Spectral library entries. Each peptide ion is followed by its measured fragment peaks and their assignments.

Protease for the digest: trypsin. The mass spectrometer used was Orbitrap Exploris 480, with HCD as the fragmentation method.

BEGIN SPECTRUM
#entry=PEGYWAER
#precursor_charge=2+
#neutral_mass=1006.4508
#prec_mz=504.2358
|m/z (Th)|Rel. Int.|label|
|---|---|---|
|102.056|5|E immonium|
|110.072|30||
|120.082|20||
|127.087|3||
|129.103|18||
|130.087|6||
|136.077|5|Y immonium|
|147.114|6||
|159.092|4|W immonium|
|175.120|20|y1|
|183.152|4||
|199.109|47|a2|
|199.182|3||
|211.146|3||
|218.152|3||
|223.157|8||
|227.104|23|b2|
|251.152|11||
|284.126|13|b3|
|304.164|3|y2|
|351.198|3||
|351.534|5||
|352.199|4||
|356.196|4||
|374.216|3||
|375.202|8|y3|
|376.721|16||
|405.236|5||
|419.197|7||
|434.246|7||
|485.262|3||
|490.778|4||
|495.228|3|precursor-H2O 2+|
|519.302|5||
|533.325|15||
|540.820|11||
|548.283|3||
|554.816|10||
|561.281|24|y4|
|605.346|10||
|605.822|4||
|619.340|32||
|632.394|7||
|641.318|5||
|664.862|3||
|678.875|10||
|689.848|3||
|690.342|3||
|692.874|12||
|700.383|5||
|711.380|5||
|718.362|3||
|718.858|3||
|724.347|11|y5|
|728.414|5||
|779.461|5||
|780.415|3||
|781.368|100|y6|
|781.555|4||
|798.410|8||
|800.435|3||
|892.403|10|y7-H2O|
|893.424|5||
|910.411|75|y7|
END SPECTRUM
ID confidence: secure, 99%

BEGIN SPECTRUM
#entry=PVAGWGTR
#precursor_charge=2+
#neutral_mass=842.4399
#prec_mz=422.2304
|m/z (Th)|Rel. Int.|label|
|---|---|---|
|101.072|5||
|120.081|1||
|142.124|2||
|143.119|3||
|158.094|2|y1-NH3|
|169.134|24|a2|
|175.120|8|y1|
|183.150|2||
|184.109|1||
|187.145|100||
|197.130|8|b2|
|199.182|7||
|211.145|2||
|212.104|1||
|215.140|29||
|221.129|2||
|227.176|2||
|229.119|1||
|249.125|2||
|268.166|1|b3|
|271.177|1||
|288.205|53||
|291.136|2||
|308.162|2||
|315.205|1||
|325.189|3|b4|
|328.227|3||
|333.191|1|y3|
|342.205|3||
|365.719|3||
|368.198|3||
|373.221|12||
|384.708|2||
|386.207|2||
|403.232|11||
|405.713|12||
|516.316|25||
|519.267|1|y4|
|520.290|17||
|576.291|7|y5|
|612.378|2||
|629.402|91||
|633.373|7||
|647.329|36|y6|
|730.419|1||
|742.488|4||
|746.399|13|y7|
END SPECTRUM
ID confidence: secure, 99%

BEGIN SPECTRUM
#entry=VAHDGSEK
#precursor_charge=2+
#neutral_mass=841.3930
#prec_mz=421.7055
|m/z (Th)|Rel. Int.|label|
|---|---|---|
|102.056|3|E immonium|
|110.072|32|H immonium|
|129.103|30|y1-H2O|
|129.115|2||
|130.087|18|y1-NH3|
|132.077|3||
|143.119|23|a2|
|147.114|28|y1|
|147.128|2||
|166.062|3||
|171.114|12|b2|
|181.110|3|int AH-CO|
|192.077|2||
|201.125|3||
|209.105|10|int AH|
|226.083|2||
|240.136|4||
|241.115|2||
|243.112|2||
|253.094|11|int HD|
|258.145|5|y2-H2O|
|269.109|6||
|275.171|2||
|276.158|2|y2|
|308.174|11|b3|
|324.132|3|int AHD|
|327.647|6|y6-H2O 2+|
|336.653|100|y6 2+|
|336.705|3||
|354.656|2||
|363.170|2|y7-H2O 2+|
|371.729|4||
|372.171|54|y7 2+|
|379.140|3||
|397.149|3|int HDGS|
|404.189|3||
|404.713|2||
|412.705|3|precursor-H2O 2+|
|468.189|2||
|488.287|4||
|498.194|2||
|508.183|5||
|517.228|2|y5-H2O|
|526.192|11||
|535.238|39|y5|
|535.344|2||
|544.203|4||
|544.293|5||
|549.246|3|b6-H2O|
|567.247|5||
|573.331|7||
|579.218|2||
|597.230|5||
|601.367|4||
|654.291|5|y6-H2O|
|659.312|3||
|668.306|2|a7|
|672.297|42|y6|
|672.443|2||
|678.284|4|b7-H2O|
|696.297|5|b7|
|725.321|2|y7-H2O|
|739.419|2||
|743.336|27|y7|
END SPECTRUM
ID confidence: secure, 99%

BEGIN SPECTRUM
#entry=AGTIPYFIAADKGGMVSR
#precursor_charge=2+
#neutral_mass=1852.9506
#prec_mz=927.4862
|m/z (Th)|Rel. Int.|label|
|---|---|---|
|101.072|2|a2|
|101.264|2||
|110.072|4||
|120.082|6|F immonium|
|129.103|6||
|136.077|5|Y immonium|
|167.982|2||
|173.129|2||
|175.120|4|y1|
|183.149|2|int IP-CO|
|187.146|2||
|202.990|2||
|211.145|3|int IP|
|212.104|10|b3-H2O|
|217.875|2||
|230.114|29|b3|
|233.130|5|int PY-CO|
|261.125|10|int PY|
|297.194|17||
|315.203|11|a4|
|325.188|13|b4-H2O|
|343.199|6|b4|
|408.196|10|int PYF|
|422.235|3|b5-H2O|
|461.240|2||
|480.222|3||
|493.285|4||
|521.278|4|int IPYF|
|550.270|3||
|551.258|9||
|592.317|5|int PYFIA|
|606.303|12|y6|
|626.338|11|y12 2+|
|707.863|4|y13 2+|
|732.375|5|b7-H2O|
|734.401|20|y7|
|747.384|3|b15 2+|
|756.392|100|y14 2+|
|757.377|3||
|778.383|4||
|812.931|6|y15 2+|
|849.441|7|y8|
|863.419|9||
|904.422|2||
|918.476|3|precursor-H2O 2+|
|920.473|16|y9|
|950.965|4||
|991.505|33|y10|
|1084.836|2||
|1089.041|5||
|1104.583|22|y11|
|1139.526|6||
|1145.601|3||
|1185.104|2||
|1194.104|10||
|1251.652|12|y12|
|1323.593|3||
|1414.719|8|y13|
|1444.706|3||
|1511.276|3||
|1511.779|87|y14|
|1515.768|3||
END SPECTRUM
ID confidence: secure, 99%